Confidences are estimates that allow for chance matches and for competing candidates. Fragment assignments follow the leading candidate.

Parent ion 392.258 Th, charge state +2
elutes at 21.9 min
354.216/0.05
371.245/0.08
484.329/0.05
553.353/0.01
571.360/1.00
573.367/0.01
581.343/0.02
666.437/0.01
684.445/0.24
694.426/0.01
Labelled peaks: 354.216 is y_3-17, 371.245 is y_3, 484.329 is y_4, 553.353 is y_5-18, 571.360 is y_5, 666.437 is y_6-18, 684.445 is y_6
Proposed sequence: VISLPVR
Confidence: fairly high
Close rivals: none in contention
Modified residues: none; Theoretical neutral mass: 782.5014 Da; Matched intensity: 97%; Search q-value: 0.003; Source protein: ATP synthase subunit a (atp6, A0A222AK73); Location: 160-166; Protein's organism: Phytophthora nicotianae; Observed mass: 782.501 Da; Stretches of unproven order: P5-R7

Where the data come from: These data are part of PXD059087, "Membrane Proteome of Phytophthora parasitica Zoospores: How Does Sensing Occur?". The analysed material came from Phytophthora nicotianae. Recorded for this sample: material: zoospore flagella membrane fraction; time: zoospore stage; medium: V8 liquid medium, then 2% water agar for 7 days, zoospores released in water; extract: membrane-enriched (Mem-PER), SDS-PAGE gel band in-gel tryptic digest. The enzyme used for digestion was trypsin. Mass spectrometer used: timsTOF Pro.